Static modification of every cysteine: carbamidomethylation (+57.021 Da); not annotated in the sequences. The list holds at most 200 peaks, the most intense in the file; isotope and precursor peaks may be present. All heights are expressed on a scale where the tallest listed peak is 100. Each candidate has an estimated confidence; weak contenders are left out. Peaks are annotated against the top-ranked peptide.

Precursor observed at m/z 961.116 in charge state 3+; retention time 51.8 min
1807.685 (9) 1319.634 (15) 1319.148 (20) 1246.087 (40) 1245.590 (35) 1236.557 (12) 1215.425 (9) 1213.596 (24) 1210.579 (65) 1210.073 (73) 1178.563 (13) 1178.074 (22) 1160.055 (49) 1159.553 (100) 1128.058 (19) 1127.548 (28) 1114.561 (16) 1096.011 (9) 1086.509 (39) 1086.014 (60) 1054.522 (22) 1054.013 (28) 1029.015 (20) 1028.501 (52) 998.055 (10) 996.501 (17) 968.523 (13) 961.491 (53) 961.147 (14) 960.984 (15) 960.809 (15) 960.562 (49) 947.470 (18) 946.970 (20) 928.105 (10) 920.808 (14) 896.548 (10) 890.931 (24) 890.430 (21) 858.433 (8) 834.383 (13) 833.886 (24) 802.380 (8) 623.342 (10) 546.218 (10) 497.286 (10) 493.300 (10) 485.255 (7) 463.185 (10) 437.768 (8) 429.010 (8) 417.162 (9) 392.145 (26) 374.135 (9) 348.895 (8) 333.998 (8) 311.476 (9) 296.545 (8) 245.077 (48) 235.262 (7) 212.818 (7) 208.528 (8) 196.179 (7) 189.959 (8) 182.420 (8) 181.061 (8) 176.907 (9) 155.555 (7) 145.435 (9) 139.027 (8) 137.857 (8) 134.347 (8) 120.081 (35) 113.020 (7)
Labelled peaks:
833.886 y13++
890.430 y14++ +L
946.970 y15++ +I
1028.501 y16++ +Y
1086.014 y17++ +D
1159.553 y18++ +F
1210.073 y19++ +T
1245.590 y20++ +A
245.077 b2 +ED
392.145 b3 +F
463.185 b4 +A
896.548 y7-H2O
858.433 y14-CH4SO++
996.501 y16-CH4SO++
1054.013 y17-CH4SO++
1127.548 y18-CH4SO++
1178.074 y19-CH4SO++
1213.596 y20-CH4SO++
374.135 b3-H2O
546.218 b5-H2O
120.081 F immonium
834.383 y13++ 13C
890.931 y14++ 13C
947.470 y15++ 13C
1054.522 y17-CH4SO++ 13C
1086.509 y17++ 13C
1128.058 y18-CH4SO++ 13C
1160.055 y18++ 13C
1210.579 y19++ 13C
1246.087 y20++ 13C
Likeliest peptide: EDFATFDYILCM[+15.9949]DESNLRDLNRK, probability 90%
Modified residues: oxidation on M12
Elemental formula: C123H189N33O43S2
Calculated mass: 2880.3058 Da
Explained intensity: 64%
Bond coverage: 9 of 22
Protein: Low molecular weight phosphotyrosine protein phosphatase (ACP1, P24666)
Location: 81-103
Species: Homo sapiens
Neutral mass: 2880.326 Da
Stretches of unproven order: E1-D2, C11-K23

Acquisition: The sample material stems from Homo sapiens. For digestion, trypsin was used. Method used for fragmentation: HCD.